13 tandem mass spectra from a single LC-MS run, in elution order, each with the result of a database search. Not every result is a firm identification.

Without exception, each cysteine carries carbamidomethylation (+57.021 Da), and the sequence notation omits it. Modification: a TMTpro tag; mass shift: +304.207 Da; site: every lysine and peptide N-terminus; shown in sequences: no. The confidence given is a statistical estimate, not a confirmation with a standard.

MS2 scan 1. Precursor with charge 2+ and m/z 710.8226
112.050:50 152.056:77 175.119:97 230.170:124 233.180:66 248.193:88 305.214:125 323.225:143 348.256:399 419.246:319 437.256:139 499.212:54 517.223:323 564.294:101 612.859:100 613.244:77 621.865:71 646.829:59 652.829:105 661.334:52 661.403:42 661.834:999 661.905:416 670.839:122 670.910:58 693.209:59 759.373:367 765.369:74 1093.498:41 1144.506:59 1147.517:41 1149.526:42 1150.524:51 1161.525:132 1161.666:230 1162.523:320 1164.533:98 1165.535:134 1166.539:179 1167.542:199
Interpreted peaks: [(175.12, "y1"), (305.21, "tag ion"), (564.29, "b3"), (661.83, "precursor-H3PO4^2"), (759.37, "y9-H3PO4"), (765.37, "b6")]
Peptide: SGDGGSLGS(ph)GSR
Posterior probability: 55%
Alternatives: SGDGGSLGSGS(ph)R [30%]; SGDGGS(ph)LGSGSR [5%]
Localization is not certain.

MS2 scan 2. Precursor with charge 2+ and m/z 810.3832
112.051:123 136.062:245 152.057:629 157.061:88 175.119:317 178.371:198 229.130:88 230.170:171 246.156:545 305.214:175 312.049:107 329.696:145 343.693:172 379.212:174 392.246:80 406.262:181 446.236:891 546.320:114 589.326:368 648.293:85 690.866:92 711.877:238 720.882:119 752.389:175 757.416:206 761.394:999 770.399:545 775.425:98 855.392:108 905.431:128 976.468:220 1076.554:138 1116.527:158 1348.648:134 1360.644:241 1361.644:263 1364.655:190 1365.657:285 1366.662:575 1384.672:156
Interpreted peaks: [(175.12, "y1"), (229.13, "y2-NH3"), (246.16, "y2"), (305.21, "tag ion"), (406.26, "b1"), (446.24, "y4"), (546.32, "b3-H3PO4"), (648.29, "y6"), (761.39, "precursor-H3PO4^2"), (775.43, "b6-H3PO4"), (855.39, "b6-H2O"), (905.43, "y9"), (976.47, "y10"), (1076.55, "b9-H3PO4"), (1116.53, "y12-H3PO4")]
Peptide: TAS(ph)AGTVSDAEAR
Posterior probability: 99%
Elemental formula: C56[13C]7H108N17[15N]2O28P
Residues whose order the peaks leave open: A2-S3, G5-V7, S8-D9, A10-E11

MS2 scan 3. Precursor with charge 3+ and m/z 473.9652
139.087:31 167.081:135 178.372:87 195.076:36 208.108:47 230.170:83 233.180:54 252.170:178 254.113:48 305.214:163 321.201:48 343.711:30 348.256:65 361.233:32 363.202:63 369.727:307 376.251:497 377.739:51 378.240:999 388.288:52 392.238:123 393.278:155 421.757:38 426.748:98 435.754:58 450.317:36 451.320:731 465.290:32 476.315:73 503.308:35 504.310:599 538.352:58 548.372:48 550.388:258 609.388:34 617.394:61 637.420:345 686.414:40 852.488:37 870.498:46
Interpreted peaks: [(305.21, "tag ion"), (348.26, "a1"), (376.25, "b1"), (451.32, "y1"), (476.32, "a2"), (504.31, "b2"), (609.39, "y3")]
Peptide: AQPPITGK
Posterior probability: 95%
Elemental formula: C52[13C]14H112N12[15N]4O17
Residues whose order the peaks leave open: P3-I5, T6-G7

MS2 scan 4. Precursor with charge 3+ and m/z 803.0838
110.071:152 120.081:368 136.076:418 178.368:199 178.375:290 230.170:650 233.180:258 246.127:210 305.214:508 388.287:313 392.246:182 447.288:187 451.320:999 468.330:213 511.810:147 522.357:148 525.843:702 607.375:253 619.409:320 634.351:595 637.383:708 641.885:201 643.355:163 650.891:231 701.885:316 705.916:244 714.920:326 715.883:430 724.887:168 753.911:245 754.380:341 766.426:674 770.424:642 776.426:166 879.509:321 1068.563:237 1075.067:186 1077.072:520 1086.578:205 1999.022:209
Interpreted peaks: [(136.08, "imm Y"), (305.21, "tag ion"), (392.25, "b1"), (447.29, "b3-H3PO4^2"), (451.32, "y1"), (511.81, "b4-H3PO4^2"), (634.35, "b6-H3PO4^2"), (637.38, "y3"), (715.88, "b7-H3PO4^2"), (766.43, "y4"), (770.42, "precursor-H3PO4^3"), (879.51, "y5")]
Peptide: SKS(ph)EMNYIEGEK
Posterior probability: 98%
Elemental formula: C83[13C]21H171N18[15N]6O35PS
Residues whose order the peaks leave open: K2-Y7, G10-E11

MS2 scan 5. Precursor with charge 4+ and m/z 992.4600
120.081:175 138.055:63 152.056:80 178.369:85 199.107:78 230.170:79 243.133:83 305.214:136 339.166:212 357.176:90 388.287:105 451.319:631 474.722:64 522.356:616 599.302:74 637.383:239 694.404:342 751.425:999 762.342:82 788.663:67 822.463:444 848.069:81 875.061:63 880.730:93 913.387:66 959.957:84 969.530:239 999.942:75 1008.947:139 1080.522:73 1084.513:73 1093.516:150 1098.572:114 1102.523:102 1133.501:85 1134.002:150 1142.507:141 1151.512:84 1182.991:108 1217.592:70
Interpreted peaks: [(120.08, "imm F"), (199.11, "int(TP)"), (243.13, "int(LE)"), (305.21, "tag ion"), (357.18, "int(APST)"), (451.32, "y1"), (474.72, "b5-H3PO4^2"), (522.36, "y2"), (599.30, "int(PTGTLE)"), (637.38, "y3"), (694.40, "y4"), (751.43, "y5"), (822.46, "y6"), (969.53, "y7"), (1008.95, "b14-H3PO4^2"), (1098.57, "y8"), (1151.51, "b17-H3PO4^2")]
Peptide: HRS(ph)NS(ph)FSDEREFSAPSTPTGTLEFAGGDAK
Posterior probability: 40%
Alternatives: HRSNSFS(ph)DEREFS(ph)APSTPTGTLEFAGGDAK [15%]; HRSNS(ph)FSDEREFS(ph)APSTPTGTLEFAGGDAK [10%]; HRS(ph)NSFSDEREFS(ph)APSTPTGTLEFAGGDAK [10%]
Localization is not certain.

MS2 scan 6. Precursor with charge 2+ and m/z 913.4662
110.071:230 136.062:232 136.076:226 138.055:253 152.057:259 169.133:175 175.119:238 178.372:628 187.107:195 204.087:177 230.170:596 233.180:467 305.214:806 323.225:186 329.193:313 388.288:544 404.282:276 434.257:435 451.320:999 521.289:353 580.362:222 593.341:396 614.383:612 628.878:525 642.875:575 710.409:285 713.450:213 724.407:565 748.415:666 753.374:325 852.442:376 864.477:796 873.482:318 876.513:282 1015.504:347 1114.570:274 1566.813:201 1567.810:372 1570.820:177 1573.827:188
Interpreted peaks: [(136.08, "imm Y"), (305.21, "tag ion"), (434.26, "b1"), (451.32, "y1"), (521.29, "b2"), (614.38, "y2"), (713.45, "y3"), (753.37, "b4-H3PO4"), (852.44, "b5-H3PO4"), (864.48, "precursor-H3PO4^2"), (876.51, "y4"), (1015.50, "b6-H3PO4"), (1114.57, "b7-H3PO4")]
Peptide: ESYS(ph)VYVYK
Posterior probability: 98%
Elemental formula: C70[13C]14H127N12[15N]4O26P
Residues whose order the peaks leave open: Y3-V5

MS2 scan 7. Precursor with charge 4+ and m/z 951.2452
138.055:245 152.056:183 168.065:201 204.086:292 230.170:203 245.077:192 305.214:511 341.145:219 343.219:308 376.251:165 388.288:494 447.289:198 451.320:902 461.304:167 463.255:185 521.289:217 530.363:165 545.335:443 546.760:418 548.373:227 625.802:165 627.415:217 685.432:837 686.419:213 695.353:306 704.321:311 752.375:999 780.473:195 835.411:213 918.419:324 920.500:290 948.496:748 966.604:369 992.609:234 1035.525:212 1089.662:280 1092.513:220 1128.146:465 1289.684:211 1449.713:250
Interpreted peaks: [(305.21, "tag ion"), (341.15, "int(PAGD)"), (343.22, "y3^2"), (451.32, "y1"), (521.29, "b2"), (685.43, "y3"), (695.35, "b4"), (752.38, "b5"), (780.47, "y12-H3PO4^2"), (920.50, "a7"), (948.50, "b7"), (966.60, "y6"), (1035.53, "b8"), (1128.15, "y19-H3PO4^2"), (1449.71, "b12")]
Peptide: TDSSGPVSQTGQPAGDLELAPSRLS(ph)PALPHK
Posterior probability: 75%
Alternatives: TDSSGPVSQTGQPAGDLELAPS(ph)RLSPALPHK [15%]
Localization is not certain.

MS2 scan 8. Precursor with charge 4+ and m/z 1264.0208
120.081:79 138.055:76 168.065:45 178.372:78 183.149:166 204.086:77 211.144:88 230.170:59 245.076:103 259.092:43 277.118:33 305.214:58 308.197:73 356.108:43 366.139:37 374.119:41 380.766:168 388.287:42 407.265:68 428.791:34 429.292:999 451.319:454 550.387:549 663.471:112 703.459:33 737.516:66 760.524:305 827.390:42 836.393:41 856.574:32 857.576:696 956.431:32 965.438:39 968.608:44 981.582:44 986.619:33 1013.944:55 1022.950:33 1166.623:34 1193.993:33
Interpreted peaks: [(120.08, "imm F"), (183.15, "int(PI-CO)"), (211.14, "int(PI)"), (245.08, "int(ED)"), (259.09, "int(EE)"), (277.12, "int(EF)"), (305.21, "tag ion"), (308.20, "int(PPI)"), (356.11, "int(EDE-H2O)"), (374.12, "int(EDE)"), (380.77, "y4^2"), (407.27, "int(PPIV)"), (429.29, "y5^2"), (451.32, "y1"), (550.39, "y2"), (663.47, "y3"), (737.52, "b1"), (760.52, "y4"), (827.39, "b9-H3PO4^2"), (857.58, "y5"), (956.43, "b11-H3PO4^2"), (968.61, "y6-H2O"), (981.58, "b3"), (986.62, "y6"), (1013.94, "b12-H3PO4^2")]
Peptide: KEDS(ph)DEDEDEEDEDDSDEDEDDEEEDEFEPPIVK
Posterior probability: 55%
Alternatives: KEDSDEDEDEEDEDDS(ph)DEDEDDEEEDEFEPPIVK [35%]
Localization is not certain.

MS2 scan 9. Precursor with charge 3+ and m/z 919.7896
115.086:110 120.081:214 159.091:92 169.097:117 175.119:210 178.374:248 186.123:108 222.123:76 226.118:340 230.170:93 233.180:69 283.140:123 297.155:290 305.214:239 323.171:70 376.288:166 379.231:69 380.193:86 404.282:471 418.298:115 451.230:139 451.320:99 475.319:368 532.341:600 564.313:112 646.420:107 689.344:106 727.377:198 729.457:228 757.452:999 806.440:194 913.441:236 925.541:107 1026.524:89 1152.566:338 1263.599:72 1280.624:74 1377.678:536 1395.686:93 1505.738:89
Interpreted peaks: [(120.08, "imm F"), (169.10, "int(PA)"), (175.12, "y1"), (226.12, "y3^2"), (283.14, "int(GPQ)"), (297.16, "int(QPA)"), (305.21, "tag ion"), (323.17, "int(PQP)"), (376.29, "a1"), (380.19, "int(GPQP)"), (404.28, "b1"), (451.23, "y3"), (475.32, "b2"), (532.34, "b3"), (564.31, "y4"), (689.34, "y12-H3PO4^2"), (727.38, "y5"), (729.46, "a5"), (757.45, "b5"), (913.44, "y7"), (925.54, "b7"), (1026.52, "y8"), (1152.57, "y10-H3PO4"), (1280.62, "y11-H3PO4"), (1377.68, "y12-H3PO4"), (1505.74, "y14-H3PO4")]
Peptide: VAGPQPAQTGAPQGS(ph)LGEYLFER
Posterior probability: 99%
Elemental formula: C113[13C]7H187N30[15N]2O40P
Residues whose order the peaks leave open: P4-Q5, P6-A7, Q8-S15, G17-E18, F21-E22

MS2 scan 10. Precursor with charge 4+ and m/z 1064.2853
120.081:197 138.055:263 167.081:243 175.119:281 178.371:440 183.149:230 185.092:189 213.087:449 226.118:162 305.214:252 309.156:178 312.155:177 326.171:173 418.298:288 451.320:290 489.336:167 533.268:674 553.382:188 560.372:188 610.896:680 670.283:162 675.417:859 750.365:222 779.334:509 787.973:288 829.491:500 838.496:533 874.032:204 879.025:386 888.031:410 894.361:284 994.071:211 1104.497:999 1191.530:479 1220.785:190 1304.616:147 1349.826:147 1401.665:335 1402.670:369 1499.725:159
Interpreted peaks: [(120.08, "imm F"), (167.08, "int(PS-H2O)"), (175.12, "y1"), (185.09, "int(PS)"), (213.09, "int(PD)"), (226.12, "int(PQ)"), (305.21, "tag ion"), (312.16, "int(VPD)"), (326.17, "int(PID)"), (418.30, "b1"), (489.34, "b2"), (533.27, "y4"), (553.38, "b5^2"), (560.37, "b3"), (610.90, "b6^2"), (675.42, "b7^2"), (779.33, "y6"), (787.97, "b9^2"), (829.49, "b10-H2O^2"), (838.50, "b10^2"), (879.03, "b11-H2O^2"), (888.03, "b11^2"), (894.36, "y7"), (994.07, "b13^2"), (1104.50, "y9"), (1191.53, "y10"), (1220.79, "b6"), (1304.62, "y11"), (1349.83, "b7"), (1401.67, "y12"), (1402.67, "y12+i")]
Peptide: LAALKDEPQTVPDVPSFGDS(ph)PPLSPIDMDTQER
Posterior probability: 80%
Alternatives: LAALKDEPQTVPDVPS(ph)FGDSPPLSPIDMDTQER [20%]
Localization is not certain.

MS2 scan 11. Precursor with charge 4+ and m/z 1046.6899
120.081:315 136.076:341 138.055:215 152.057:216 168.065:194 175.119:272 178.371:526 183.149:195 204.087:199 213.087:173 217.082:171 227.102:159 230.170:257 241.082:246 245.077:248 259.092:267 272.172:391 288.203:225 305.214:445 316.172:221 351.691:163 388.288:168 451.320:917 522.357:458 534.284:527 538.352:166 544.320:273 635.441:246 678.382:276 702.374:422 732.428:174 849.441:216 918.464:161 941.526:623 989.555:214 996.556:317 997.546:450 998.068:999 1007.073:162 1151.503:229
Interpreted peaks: [(120.08, "imm F"), (136.08, "imm Y"), (175.12, "y1"), (288.20, "y2"), (305.21, "tag ion"), (534.28, "b2"), (544.32, "y5"), (702.37, "b4"), (849.44, "b5"), (918.46, "b6-H3PO4"), (996.56, "y9")]
Peptide: DNPAFS(ph)MLNDS(ph)DDDVIYGSDYEEMPLQNGQAIR
Posterior probability: 30%
Alternatives: DNPAFS(ph)MLNDSDDDVIYGS(ph)DYEEMPLQNGQAIR [25%]; DNPAFS(ph)MLNDSDDDVIYGSDY(ph)EEMPLQNGQAIR [15%]; DNPAFS(ph)MLNDSDDDVIY(ph)GSDYEEMPLQNGQAIR [10%]
Localization is not certain.

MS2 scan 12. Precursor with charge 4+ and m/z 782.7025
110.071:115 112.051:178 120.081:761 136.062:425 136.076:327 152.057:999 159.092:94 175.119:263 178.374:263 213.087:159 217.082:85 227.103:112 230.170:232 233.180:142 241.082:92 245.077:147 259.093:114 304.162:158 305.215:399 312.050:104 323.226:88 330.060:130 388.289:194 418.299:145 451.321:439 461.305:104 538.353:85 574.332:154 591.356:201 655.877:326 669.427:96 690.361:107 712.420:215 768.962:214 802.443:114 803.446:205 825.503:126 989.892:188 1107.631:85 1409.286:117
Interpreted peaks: [(175.12, "y1"), (304.16, "y2"), (305.22, "tag ion"), (591.36, "b5^2"), (655.88, "b6^2"), (712.42, "b7^2"), (768.96, "b8^2"), (825.50, "b9^2"), (1107.63, "y6")]
Peptide: SKLEDEILLLEEKLEEER
Posterior probability: 90%
Elemental formula: C120[13C]21H238N26[15N]6O45
Residues whose order the peaks leave open: S1-D5, L10-E12, K13-E16

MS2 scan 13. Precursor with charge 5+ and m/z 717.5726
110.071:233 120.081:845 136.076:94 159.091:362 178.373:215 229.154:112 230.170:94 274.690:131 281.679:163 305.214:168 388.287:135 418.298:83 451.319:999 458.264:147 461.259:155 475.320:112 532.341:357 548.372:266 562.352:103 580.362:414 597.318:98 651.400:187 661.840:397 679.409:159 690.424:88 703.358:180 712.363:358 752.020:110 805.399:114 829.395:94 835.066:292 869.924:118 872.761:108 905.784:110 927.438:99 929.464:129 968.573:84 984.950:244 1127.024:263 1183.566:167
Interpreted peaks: [(110.07, "imm H"), (120.08, "imm F"), (159.09, "imm W"), (281.68, "y2-H2O^2"), (305.21, "tag ion"), (418.30, "b1"), (451.32, "y1"), (458.26, "b5^2"), (562.35, "y2-H2O"), (580.36, "y2"), (597.32, "b7^2"), (651.40, "y3"), (661.84, "b8^2"), (703.36, "b9-H2O^2"), (712.36, "b9^2"), (805.40, "b10^2"), (835.07, "b18^3"), (869.92, "b11^2"), (872.76, "b19^3"), (905.78, "b20^3"), (927.44, "b12^2"), (929.46, "b21^3"), (968.57, "y6"), (984.95, "b13^2"), (1127.02, "b16^2"), (1183.57, "b17^2")]
Peptide: LRPEDMFETWEDDLNGIHIVAFAEK
Posterior probability: 99%
Elemental formula: C150[13C]14H249N35[15N]4O48S
Residues whose order the peaks leave open: R2-D5, M6-F7, L14-G16

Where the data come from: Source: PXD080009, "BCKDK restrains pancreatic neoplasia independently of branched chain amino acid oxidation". Species: Mus musculus. Conditions of this sample: material: pancreas tissue; extract: phosphopeptide enrichment (Fe-NTA). Digestion was done with trypsin. The measurements used Orbitrap Fusion Lumos as the mass spectrometer and HCD for fragmentation.